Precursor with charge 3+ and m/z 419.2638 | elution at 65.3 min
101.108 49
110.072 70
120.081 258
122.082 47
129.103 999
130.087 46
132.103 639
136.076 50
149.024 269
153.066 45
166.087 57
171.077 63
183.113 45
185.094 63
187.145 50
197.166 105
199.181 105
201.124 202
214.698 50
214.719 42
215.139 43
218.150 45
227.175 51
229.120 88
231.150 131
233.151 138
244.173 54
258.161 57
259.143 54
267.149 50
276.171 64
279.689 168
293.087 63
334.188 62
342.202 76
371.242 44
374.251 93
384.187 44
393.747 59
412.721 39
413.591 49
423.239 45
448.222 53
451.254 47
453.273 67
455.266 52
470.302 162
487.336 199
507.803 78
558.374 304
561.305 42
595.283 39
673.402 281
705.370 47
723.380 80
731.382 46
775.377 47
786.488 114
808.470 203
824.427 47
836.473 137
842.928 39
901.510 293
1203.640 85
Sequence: KLLDLDALRKA
Probability correct: 99%
Molecular formula: C56H102N16O16
Monoisotopic mass: 1254.7660 Da
Mass error: +2.9 ppm
Matched intensity: 32%
Bond coverage: 8 of 10
Source protein: CAP-Gly domain-containing linker protein 1 (CLIP1, P30622)
Order taken from the database: K1-L2, K10-A11
Fragment ions: y5 at 558.37; y8 at 901.51; y6 at 673.40; y2-NH3 at 201.12; y4 at 487.34; y5²⁺ at 279.69; b4 at 470.30; y7 at 786.49; y3 at 374.25; y9²⁺ at 507.80; internal LLD at 342.20; b4-NH3 at 453.27; y7²⁺ at 393.75; y4²⁺ at 244.17; a1 at 101.11; prec-NH3³⁺ at 413.59; y8²⁺ at 451.25; y2 at 218.15

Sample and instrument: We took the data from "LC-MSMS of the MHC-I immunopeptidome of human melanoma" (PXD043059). The sample material stems from Homo sapiens. Recorded for this sample: extract: MHC class I immunoprecipitated peptides. The peptides went into the measurement without being digested by a protease. Measurements were performed with orbitrap as the instrument.